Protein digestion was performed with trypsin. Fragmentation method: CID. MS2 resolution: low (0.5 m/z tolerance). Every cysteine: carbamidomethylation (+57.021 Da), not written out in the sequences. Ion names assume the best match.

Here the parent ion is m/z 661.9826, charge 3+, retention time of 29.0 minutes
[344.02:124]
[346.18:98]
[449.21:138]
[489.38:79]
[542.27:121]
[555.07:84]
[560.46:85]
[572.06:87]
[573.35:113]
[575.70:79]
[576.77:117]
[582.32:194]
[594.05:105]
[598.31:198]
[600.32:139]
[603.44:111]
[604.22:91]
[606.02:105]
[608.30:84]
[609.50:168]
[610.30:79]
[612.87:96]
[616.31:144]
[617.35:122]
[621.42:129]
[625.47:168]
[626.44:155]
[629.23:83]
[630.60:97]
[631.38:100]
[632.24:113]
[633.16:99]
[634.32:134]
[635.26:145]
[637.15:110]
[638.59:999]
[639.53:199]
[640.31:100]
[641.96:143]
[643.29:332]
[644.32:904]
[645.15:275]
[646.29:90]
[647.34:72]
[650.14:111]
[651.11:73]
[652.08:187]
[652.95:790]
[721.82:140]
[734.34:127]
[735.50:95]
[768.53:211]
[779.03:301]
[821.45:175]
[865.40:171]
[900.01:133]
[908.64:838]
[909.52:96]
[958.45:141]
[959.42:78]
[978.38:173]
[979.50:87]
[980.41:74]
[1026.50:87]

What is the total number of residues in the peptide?
Residues: 20.

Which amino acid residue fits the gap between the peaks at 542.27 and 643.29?
The observed gap, 101.02, agrees with the residue mass of threonine (T), 101.05.

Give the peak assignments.
449.21 (y4) | 542.27 (b6) | 582.32 (b12²⁺) | 638.59 (y19³⁺) | 643.29 (b7) | 721.82 (y14²⁺) | 734.34 (y7) | 768.53 (b16²⁺) | 779.03 (y15²⁺) | 821.45 (y8) | 908.64 (y18²⁺) | 958.45 (y9) | 959.42 (y9 isotope) | 1026.50 (b11)

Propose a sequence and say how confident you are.
#1 APSGDNTVANVHSGIDSTNK: 99%

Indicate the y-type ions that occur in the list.
y4, y7, y8, y9, y14, y15, y18 and y19.